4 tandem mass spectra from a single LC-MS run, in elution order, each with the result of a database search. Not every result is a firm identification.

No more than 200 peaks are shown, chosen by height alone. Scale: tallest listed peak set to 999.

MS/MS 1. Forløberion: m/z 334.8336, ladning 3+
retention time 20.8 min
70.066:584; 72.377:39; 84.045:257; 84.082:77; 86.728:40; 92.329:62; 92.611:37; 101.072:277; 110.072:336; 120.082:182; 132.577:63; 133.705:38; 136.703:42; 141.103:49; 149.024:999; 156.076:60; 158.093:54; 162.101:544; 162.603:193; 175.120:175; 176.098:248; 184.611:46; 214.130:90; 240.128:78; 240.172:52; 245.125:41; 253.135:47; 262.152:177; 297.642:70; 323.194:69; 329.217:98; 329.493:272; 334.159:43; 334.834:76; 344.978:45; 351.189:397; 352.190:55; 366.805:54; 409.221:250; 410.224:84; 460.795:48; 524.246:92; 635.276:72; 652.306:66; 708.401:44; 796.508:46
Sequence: RGHQDFSR [probable, 90%]
Calculated mass: 1001.4791 Da | Explained intensity: 46% | Bond coverage: 6 of 7 | Observed mass: 1001.479 Da
Labelled peaks: 351.189 is b3; 110.072 is immonium H; 101.072 is immonium Q; 84.045 is immonium Q-NH3; 409.221 is y3; 176.098 is b3²⁺; 120.082 is immonium F; 262.152 is y2; 175.120 is y1; 524.246 is y4; 214.130 is b2; 410.224 is y3 13C; 240.128 is b4²⁺; 334.834 is precursor³⁺; 635.276 is y5-NH3; 297.642 is b5²⁺; 323.194 is a3; 652.306 is y5; 352.190 is b3 13C; 158.093 is y1-NH3; 245.125 is y2-NH3

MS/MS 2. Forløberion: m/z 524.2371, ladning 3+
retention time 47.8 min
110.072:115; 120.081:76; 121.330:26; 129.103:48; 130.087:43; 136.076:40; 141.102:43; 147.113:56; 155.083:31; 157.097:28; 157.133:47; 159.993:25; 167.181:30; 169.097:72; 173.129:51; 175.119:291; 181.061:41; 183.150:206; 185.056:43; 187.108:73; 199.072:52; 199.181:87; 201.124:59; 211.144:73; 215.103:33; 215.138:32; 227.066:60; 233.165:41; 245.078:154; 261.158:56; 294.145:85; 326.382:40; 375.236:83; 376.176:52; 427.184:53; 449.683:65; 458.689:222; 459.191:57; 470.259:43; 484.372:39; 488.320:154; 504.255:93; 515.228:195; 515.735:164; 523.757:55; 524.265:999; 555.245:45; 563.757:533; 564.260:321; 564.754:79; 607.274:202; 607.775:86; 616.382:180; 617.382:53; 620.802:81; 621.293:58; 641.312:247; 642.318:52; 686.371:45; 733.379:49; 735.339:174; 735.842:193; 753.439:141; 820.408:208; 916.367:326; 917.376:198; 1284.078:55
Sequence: EDLSPIC[Carbamidomethyl]DHSQNR [confident, 99%]
Calculated mass: 1569.6842 Da | Explained intensity: 48% | Bond coverage: 8 of 12 | Observed mass: 1569.689 Da
Labelled peaks: 563.757 is y9²⁺; 916.367 is y7; 564.260 is y9²⁺ 13C; 175.119 is y1; 641.312 is y5; 458.689 is y7²⁺; 183.150 is int. PI-CO; 607.274 is y10²⁺; 917.376 is y7 13C; 515.228 is y8²⁺; 245.078 is b2; 110.072 is immonium H; 504.255 is y4; 607.775 is y10²⁺ 13C; 211.144 is int. PI; 449.683 is y7-H2O²⁺; 227.066 is b2-H2O; 201.124 is int. LS; 459.191 is y7²⁺ 13C; 427.184 is b4-H2O; 642.318 is y5 13C; 173.129 is int. LS-CO; 555.245 is y9-NH3²⁺
Probably mixed in: VDNDENEHQLSLR, 3+, precursor 523.58. Ions: 215.103 is b2; 375.236 is y3; 488.320 is y4; 616.382 is y5; 753.439 is y6

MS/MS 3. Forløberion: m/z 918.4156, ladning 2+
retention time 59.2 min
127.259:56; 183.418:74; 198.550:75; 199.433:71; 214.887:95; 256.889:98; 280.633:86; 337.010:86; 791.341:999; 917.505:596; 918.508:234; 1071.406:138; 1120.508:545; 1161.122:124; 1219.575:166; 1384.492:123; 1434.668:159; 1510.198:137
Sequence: GDASASQVTDIPEDSESK [possible, 60%]
Observed mass: 1834.817 Da
Labelled peaks: 791.341 is y7; 1120.508 is y10; 1219.575 is y11; 1434.668 is y13

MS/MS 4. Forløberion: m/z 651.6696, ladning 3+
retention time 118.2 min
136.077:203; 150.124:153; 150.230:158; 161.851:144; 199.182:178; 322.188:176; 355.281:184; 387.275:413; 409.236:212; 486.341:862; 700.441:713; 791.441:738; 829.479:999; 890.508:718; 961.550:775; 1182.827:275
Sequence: LIAC[Carbamidomethyl]YVGDTMEDVVLVR [probable, 90%]
Calculated mass: 1951.9747 Da | Explained intensity: 49% | Bond coverage: 4 of 16 | Observed mass: 1951.987 Da
Labelled peaks: 829.479 is y7; 486.341 is y4; 700.441 is y6; 387.275 is y3; 136.077 is immonium Y; 199.182 is a2

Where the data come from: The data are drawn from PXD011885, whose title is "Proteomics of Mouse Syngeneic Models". Species: Mus musculus. The sample: strain: F9; tumor type: teratocarcinoma; extract: membrane-enriched fraction. Proteins were subjected to digestion with trypsin. Spectra from Q Exactive, fragmentation method HCD.